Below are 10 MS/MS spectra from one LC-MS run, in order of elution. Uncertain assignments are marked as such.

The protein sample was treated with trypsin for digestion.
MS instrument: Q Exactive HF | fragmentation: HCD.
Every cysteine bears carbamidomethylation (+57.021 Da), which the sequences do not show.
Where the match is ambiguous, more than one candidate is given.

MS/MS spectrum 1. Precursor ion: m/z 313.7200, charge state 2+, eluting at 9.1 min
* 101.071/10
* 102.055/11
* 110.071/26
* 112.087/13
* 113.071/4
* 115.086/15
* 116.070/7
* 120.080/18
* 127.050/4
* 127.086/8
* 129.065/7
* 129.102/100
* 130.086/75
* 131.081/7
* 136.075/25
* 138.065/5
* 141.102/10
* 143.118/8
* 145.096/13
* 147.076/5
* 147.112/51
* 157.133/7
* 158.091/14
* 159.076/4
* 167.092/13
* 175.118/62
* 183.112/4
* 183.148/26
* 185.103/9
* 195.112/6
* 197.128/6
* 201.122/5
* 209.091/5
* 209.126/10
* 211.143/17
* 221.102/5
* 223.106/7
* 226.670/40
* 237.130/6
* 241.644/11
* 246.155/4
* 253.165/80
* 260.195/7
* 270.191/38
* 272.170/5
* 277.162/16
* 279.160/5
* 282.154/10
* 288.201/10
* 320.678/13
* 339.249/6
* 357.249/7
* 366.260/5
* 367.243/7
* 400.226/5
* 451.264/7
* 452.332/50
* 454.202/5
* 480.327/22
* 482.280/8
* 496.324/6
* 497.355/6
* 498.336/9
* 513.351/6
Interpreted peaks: -
Suggested sequence: no reliable match

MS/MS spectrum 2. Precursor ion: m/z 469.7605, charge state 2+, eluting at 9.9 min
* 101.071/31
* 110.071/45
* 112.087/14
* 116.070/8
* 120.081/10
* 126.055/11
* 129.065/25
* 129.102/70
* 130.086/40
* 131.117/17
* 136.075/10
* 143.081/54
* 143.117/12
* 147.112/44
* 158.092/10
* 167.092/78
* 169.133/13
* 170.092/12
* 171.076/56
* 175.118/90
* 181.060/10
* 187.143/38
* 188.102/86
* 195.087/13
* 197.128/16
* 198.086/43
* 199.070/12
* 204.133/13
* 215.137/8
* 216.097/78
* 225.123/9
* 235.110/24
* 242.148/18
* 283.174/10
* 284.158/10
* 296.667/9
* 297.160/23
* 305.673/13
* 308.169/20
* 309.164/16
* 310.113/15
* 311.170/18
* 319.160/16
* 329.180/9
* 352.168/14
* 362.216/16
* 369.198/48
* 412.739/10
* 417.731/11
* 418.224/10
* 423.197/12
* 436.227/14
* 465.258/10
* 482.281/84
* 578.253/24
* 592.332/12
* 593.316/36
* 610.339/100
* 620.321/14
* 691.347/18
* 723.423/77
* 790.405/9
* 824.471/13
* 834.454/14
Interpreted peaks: y1 +R (175.118); y3 +GH (369.198); y6 +AVA (610.339); y6++ (305.673); y7 +L (723.423); y7++ (362.216); b3 +GSA (216.097); b4 +L (329.180); y1-NH3 (158.092); y3-NH3 (352.168); y6-NH3 (593.316); y6-NH3++ (297.160); b3-H2O (198.086); b4-H2O (311.170); a3 (188.102); internal-AG-CO (101.071); internal-AG (129.065); internal-GH-CO (167.092); internal-GH (195.087); internal-AVA (242.148); imm. H (110.071); imm. R-NH3 (112.087)
Suggested sequence: GSALAVAGHR - 0.50 / anything else - 0.50

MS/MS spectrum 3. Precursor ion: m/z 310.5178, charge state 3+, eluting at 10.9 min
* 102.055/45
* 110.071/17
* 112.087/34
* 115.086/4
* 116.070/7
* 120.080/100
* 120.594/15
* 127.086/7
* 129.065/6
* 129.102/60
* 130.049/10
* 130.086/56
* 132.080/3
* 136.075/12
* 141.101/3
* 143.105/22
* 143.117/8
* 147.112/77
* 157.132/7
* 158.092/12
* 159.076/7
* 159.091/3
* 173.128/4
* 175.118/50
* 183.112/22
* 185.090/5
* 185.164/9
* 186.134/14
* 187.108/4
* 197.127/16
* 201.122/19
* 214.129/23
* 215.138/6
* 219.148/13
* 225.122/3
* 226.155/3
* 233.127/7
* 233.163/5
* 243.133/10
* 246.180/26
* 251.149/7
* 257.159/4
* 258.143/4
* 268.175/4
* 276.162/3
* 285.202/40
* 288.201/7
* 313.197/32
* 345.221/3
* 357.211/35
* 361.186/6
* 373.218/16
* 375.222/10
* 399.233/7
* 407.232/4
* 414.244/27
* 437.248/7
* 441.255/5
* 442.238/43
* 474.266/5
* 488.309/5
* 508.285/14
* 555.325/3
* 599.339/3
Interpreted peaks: -
Suggested sequence: unknown

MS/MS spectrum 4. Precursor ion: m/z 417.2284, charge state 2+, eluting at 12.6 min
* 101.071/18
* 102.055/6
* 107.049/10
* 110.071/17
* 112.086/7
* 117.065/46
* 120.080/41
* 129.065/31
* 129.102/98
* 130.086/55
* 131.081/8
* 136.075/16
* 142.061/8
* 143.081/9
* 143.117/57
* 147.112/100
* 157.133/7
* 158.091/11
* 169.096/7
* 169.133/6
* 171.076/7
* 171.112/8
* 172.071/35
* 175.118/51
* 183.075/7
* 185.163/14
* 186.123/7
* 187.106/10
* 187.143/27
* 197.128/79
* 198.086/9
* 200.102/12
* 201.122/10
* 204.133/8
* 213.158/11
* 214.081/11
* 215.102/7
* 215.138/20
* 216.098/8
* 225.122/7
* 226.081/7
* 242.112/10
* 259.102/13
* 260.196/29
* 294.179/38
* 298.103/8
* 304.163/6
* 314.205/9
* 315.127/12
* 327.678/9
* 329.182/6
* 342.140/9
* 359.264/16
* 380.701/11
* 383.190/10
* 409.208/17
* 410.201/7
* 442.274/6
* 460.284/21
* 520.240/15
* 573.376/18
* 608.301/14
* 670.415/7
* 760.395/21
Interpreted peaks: -
Suggested sequence: no reliable match

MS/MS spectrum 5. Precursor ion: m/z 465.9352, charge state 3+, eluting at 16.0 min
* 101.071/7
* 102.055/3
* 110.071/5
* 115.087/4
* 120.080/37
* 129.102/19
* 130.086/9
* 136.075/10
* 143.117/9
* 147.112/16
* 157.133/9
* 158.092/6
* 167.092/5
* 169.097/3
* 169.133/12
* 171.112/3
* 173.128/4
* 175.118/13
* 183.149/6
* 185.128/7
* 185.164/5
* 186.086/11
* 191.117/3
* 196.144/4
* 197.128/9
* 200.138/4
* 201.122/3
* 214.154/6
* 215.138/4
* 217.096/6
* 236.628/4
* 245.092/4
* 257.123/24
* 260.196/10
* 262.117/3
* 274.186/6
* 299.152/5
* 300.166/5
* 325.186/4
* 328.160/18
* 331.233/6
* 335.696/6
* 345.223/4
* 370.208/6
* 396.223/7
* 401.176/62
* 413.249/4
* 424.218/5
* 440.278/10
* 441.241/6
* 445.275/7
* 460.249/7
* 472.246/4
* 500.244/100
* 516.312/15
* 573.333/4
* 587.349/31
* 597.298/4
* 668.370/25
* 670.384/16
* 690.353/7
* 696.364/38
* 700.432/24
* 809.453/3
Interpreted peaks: -
Suggested sequence: no peptide assigned

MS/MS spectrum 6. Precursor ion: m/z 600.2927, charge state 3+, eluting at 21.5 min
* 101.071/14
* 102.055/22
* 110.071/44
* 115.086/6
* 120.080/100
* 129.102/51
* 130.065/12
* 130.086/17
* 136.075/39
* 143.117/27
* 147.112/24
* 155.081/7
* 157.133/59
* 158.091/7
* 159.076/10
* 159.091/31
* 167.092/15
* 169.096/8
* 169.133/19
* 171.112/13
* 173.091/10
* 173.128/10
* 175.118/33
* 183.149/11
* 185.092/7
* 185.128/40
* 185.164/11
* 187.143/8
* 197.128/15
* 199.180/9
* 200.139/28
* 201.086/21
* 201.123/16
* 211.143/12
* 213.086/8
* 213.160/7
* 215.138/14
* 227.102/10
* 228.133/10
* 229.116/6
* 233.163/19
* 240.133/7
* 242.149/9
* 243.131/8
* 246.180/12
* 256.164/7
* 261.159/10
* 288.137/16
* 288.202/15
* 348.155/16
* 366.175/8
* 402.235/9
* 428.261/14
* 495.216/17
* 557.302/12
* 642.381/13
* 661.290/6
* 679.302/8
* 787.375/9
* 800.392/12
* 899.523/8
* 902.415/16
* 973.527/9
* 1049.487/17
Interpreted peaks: -
Suggested sequence: no confident match

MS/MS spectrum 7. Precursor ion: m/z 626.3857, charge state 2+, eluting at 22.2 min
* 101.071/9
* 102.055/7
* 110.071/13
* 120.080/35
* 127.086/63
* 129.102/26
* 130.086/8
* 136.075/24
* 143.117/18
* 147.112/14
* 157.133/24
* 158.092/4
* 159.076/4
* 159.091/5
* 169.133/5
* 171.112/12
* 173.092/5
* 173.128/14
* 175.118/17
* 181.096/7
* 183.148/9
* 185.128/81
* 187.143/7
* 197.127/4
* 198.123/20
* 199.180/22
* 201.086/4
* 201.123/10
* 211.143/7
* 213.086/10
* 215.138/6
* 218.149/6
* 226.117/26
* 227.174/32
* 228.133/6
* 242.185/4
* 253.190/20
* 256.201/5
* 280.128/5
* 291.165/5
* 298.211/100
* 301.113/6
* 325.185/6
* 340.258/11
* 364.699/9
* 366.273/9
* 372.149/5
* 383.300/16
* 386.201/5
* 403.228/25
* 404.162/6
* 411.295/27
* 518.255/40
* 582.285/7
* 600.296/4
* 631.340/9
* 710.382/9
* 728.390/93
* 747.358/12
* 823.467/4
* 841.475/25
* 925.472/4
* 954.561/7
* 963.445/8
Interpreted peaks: -
Suggested sequence: no peptide assigned

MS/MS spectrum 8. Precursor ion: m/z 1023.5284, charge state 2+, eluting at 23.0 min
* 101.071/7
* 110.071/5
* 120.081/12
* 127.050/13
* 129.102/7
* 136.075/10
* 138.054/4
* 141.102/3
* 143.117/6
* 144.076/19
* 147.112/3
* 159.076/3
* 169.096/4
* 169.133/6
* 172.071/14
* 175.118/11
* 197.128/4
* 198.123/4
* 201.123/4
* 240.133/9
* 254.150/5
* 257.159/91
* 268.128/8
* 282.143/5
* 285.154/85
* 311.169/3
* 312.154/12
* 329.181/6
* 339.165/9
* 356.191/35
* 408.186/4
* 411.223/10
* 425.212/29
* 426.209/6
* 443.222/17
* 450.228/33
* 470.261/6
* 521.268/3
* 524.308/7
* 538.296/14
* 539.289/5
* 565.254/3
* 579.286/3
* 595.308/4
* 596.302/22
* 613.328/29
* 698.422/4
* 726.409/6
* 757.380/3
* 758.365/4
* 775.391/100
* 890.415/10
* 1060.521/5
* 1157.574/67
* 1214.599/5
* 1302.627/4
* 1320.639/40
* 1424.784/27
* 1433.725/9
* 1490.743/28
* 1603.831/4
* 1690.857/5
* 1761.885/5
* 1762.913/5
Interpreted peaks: -
Suggested sequence: no confident match

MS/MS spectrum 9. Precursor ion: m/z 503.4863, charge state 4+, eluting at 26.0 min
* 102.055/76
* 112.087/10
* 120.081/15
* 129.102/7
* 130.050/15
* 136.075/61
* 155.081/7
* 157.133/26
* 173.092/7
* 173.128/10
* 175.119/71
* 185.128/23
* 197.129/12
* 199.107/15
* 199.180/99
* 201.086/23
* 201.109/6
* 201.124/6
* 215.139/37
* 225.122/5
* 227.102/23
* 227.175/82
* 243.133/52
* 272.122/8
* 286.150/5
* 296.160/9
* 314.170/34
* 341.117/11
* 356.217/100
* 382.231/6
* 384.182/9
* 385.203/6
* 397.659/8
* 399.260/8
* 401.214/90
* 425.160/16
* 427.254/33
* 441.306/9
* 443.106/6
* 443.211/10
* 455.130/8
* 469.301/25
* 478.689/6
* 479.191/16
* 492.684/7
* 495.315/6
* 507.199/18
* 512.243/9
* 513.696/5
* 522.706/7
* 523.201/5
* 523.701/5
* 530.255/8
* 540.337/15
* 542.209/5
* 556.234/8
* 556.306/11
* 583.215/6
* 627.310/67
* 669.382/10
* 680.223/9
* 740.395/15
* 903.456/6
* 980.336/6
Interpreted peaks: -
Suggested sequence: no confident match

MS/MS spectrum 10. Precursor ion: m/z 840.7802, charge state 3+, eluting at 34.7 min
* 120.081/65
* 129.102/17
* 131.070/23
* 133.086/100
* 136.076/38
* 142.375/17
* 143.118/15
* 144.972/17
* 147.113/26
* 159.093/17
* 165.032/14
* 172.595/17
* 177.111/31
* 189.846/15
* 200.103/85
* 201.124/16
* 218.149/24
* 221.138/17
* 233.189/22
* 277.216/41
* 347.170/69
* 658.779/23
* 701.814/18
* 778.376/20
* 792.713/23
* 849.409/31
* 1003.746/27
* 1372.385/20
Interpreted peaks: -
Suggested sequence: unknown